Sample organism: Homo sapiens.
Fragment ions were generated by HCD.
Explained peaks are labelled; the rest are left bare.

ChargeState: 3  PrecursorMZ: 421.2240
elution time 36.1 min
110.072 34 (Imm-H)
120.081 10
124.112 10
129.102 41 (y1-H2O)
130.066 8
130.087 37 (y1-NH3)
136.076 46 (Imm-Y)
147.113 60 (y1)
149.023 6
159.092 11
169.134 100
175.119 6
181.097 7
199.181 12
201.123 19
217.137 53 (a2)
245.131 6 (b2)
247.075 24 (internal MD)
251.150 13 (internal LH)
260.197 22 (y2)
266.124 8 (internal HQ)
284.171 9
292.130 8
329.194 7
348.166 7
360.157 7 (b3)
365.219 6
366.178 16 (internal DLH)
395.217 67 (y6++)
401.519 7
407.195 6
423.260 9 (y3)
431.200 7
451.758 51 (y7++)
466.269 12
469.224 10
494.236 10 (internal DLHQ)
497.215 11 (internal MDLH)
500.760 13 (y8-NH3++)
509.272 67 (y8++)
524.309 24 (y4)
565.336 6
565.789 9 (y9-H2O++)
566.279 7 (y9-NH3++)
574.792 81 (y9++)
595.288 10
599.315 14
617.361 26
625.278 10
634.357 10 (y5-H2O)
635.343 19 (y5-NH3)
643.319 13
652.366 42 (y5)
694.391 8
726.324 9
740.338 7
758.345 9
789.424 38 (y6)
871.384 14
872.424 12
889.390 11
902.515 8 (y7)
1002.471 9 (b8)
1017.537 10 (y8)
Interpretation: LMDLHQTYLK, very strong
PTMs: none | Calculated mass: 1260.6536 Da | Precursor mass error: -2.7 ppm | Intensity explained: 67% | Protein: Cyclin-A2 (CCNA2, P20248) | Observed mass: 1260.650 Da | Residues whose order the peaks leave open: none